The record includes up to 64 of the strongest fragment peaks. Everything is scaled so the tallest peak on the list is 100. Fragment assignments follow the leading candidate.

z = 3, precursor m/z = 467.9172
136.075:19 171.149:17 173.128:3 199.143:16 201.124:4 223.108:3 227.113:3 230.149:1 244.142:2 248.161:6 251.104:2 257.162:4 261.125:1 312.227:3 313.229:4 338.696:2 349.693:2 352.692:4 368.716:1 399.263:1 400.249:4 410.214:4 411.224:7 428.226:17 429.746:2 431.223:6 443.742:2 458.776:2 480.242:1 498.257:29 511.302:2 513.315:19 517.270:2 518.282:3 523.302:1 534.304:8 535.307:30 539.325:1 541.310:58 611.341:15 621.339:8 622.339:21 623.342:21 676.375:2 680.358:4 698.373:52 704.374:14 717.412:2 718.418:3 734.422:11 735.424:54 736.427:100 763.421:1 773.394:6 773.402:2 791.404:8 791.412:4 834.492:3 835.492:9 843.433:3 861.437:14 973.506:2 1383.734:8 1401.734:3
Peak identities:
y2 +TK	248.161
y3 +Y	411.224
y4 +S	498.257
y5 +L	611.341
y6 +S	698.373
y6^2+	349.693
y7 +Y	861.437
y7^2+	431.223
b2 +SR	244.142
b4 +PS	428.226
b5 +I	541.310
b6 +Y	704.374
b6^2+	352.692
b7 +S	791.404
y2-H2O	230.149
y4-H2O	480.242
y6-H2O	680.358
y7-H2O	843.433
b2-NH3	227.113
b4-H2O	410.214
b5-H2O	523.302
b7-H2O	773.394
b8-H2O^2+	443.742
b9-H2O	973.506
a5	513.315
a6	676.375
precursor	1401.734
SI-CO internal	173.128
SI internal	201.124
YS-CO internal	223.108
YS internal	251.104
immonium Y	136.075
Leading candidate: SRPSIYSLSYTK (almost certain)
Chemical formula: C63H100N16O20; Precursor error: -0.1 ppm; From protein: Ornithine decarboxylase antizyme 3 (OAZ3, A0A8D0LJ43); Protein positions: 6-17; Organism: Sus scrofa; Observed mass: 1400.730 Da; Residues the ladder does not order: S1-R2, P3-S4, T11-K12

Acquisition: Taxonomy: Sus scrofa domesticus. Sample details: material: spermatozoa. The proteins had been digested by trypsin. Instrument of acquisition: TripleTOF 5600.